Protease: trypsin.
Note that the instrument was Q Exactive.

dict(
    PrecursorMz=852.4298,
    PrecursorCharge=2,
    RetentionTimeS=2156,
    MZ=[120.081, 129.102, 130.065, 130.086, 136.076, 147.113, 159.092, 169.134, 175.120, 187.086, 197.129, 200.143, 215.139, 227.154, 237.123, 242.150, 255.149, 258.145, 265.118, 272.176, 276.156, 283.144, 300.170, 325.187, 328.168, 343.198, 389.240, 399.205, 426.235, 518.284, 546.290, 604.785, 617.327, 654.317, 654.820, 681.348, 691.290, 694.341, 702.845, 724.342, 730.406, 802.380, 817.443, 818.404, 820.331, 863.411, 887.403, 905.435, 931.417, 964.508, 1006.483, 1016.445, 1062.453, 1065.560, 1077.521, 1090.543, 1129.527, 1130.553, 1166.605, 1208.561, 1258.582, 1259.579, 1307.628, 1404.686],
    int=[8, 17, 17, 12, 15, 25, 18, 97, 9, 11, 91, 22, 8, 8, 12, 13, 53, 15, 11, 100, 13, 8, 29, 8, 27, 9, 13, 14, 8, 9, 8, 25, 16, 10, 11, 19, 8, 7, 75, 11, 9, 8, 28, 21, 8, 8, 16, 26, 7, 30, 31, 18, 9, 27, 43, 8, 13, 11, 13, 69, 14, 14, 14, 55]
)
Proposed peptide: WLPVMATSHYELEK [firm]
Chemical formula: C79H118N18O22S
Error: +3.6 ppm
Matched intensity: 64%
Cleavages seen: 12 of 13
Interpreted peaks: y(1)-H2O (129.10), y(1)-NH3 (130.09), imm. Y (136.08), y(1) (147.11), imm. W (159.09), internal PV-CO (169.13), internal PV (197.13), y(2)-H2O (258.15), a(2) (272.18), y(2) (276.16), b(2) (300.17), internal PVM (328.17), y(3) (389.24), internal PVMA (399.21), y(4) (518.28), y(10)(2+) (604.79), y(11)(2+) (654.32), y(11)(2+) M+1 (654.82), y(5) (681.35), y(12)(2+) (702.85), y(6) (818.40), y(7) (905.44), y(8) (1006.48), y(9) (1077.52), y(10) (1208.56), y(11) (1307.63), y(12) (1404.69)